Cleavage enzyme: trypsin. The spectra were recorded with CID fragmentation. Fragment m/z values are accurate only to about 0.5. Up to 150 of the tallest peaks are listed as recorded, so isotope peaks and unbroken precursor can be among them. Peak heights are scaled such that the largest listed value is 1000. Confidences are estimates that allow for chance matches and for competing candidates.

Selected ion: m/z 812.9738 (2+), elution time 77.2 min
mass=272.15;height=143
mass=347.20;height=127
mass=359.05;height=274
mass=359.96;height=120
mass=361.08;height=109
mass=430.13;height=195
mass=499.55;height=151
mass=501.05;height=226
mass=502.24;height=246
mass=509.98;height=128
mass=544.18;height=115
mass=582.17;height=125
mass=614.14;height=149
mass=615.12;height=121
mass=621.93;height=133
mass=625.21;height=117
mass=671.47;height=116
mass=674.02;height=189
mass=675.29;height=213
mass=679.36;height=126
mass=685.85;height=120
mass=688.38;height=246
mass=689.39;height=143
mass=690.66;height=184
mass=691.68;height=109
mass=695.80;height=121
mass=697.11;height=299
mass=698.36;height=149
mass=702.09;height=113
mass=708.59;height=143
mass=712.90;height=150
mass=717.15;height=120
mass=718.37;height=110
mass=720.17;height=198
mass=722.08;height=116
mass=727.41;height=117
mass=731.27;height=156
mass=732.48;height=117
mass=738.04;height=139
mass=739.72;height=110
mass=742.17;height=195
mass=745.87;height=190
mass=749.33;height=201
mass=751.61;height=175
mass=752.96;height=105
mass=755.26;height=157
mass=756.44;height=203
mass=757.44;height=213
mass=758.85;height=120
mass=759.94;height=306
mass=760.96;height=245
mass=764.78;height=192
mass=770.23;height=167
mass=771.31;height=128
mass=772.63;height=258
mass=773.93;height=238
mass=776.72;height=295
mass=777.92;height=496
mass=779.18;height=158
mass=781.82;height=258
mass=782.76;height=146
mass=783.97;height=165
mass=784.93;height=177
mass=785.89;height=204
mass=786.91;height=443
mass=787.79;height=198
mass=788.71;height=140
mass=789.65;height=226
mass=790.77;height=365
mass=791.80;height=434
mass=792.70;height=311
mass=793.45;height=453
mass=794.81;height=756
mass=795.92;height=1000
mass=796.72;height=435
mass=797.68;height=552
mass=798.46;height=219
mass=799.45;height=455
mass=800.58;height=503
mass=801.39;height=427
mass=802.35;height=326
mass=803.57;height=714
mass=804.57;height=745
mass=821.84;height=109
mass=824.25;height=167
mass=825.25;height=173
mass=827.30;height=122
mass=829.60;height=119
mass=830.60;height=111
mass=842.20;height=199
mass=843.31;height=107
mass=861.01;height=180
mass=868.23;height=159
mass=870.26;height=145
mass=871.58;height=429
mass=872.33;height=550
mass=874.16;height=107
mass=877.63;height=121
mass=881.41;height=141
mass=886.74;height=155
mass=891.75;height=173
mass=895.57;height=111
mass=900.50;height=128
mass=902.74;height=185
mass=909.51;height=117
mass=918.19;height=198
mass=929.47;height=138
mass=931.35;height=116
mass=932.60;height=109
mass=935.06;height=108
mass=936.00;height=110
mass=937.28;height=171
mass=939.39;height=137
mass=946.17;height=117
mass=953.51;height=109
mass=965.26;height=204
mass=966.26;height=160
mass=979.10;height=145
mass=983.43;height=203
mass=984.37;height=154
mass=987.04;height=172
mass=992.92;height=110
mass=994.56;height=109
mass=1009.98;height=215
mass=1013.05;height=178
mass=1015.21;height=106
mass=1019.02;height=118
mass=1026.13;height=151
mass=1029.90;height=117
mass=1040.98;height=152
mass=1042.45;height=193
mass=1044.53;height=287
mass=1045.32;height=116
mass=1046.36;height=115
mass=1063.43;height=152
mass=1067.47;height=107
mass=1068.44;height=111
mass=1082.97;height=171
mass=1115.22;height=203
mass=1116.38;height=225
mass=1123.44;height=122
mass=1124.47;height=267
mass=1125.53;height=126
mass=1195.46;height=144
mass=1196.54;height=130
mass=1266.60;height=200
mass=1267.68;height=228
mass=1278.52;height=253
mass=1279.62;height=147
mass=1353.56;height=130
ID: TTLLNVLAGQLAASPR (secure, 99%)
Modifications: none; Chemical formula: C71H125N21O22; Theoretical neutral mass: 1623.9308 Da; Error: +1.4 ppm; Intensity explained: 13%
Peak assignments:
803.57 → p-H2O^2+
799.45 → y(8)
359.05 → y(3)
1124.47 → b(11)
501.05 → y(5)
983.43 → y(10)
1266.60 → b(13)
742.17 → y(7)
430.13 → y(4)
755.26 → b(7)
984.37 → y(10) M+1
614.14 → y(6) or a(6)
870.26 → y(9)
1195.46 → b(12)
272.15 → y(2)
1353.56 → b(14)
1125.53 → b(11) M+1
625.21 → b(6)-NH3
727.41 → a(7)